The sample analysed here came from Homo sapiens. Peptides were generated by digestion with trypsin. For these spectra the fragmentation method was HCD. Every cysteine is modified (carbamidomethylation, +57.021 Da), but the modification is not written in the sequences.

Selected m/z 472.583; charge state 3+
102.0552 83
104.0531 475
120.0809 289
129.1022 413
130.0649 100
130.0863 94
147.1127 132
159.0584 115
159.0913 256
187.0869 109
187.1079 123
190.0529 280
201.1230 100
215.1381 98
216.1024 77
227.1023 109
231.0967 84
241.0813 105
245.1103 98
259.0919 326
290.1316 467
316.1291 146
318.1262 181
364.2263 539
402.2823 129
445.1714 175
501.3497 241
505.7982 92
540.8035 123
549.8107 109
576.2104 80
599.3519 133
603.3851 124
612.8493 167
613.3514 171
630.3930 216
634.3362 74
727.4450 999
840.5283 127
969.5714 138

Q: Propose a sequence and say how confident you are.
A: MWEELPEVVRK, probability 0.99

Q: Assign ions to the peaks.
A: 102.0552 Imm-E, 104.0531 Imm-M, 129.1022 y1-H2O, 130.0863 y1-NH3, 147.1127 y1, 159.0913 Imm-W, 227.1023 PE internal, 231.0967 EE-CO internal, 241.0813 EE-H2O internal, 259.0919 EE internal, 290.1316 a2, 316.1291 WE internal, 318.1262 b2, 364.2263 y6++, 402.2823 y3, 445.1714 WEE internal, 501.3497 y4, 540.8035 y9-H2O++, 549.8107 y9++, 576.2104 b4, 630.3930 y5, 634.3362 y10-NH3++, 727.4450 y6, 840.5283 y7, 969.5714 y8

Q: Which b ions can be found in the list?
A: b2 and b4.

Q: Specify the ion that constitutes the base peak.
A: At m/z 727.4450: y6, corresponding to the last 6 residues (PEVVRK), charge 1+.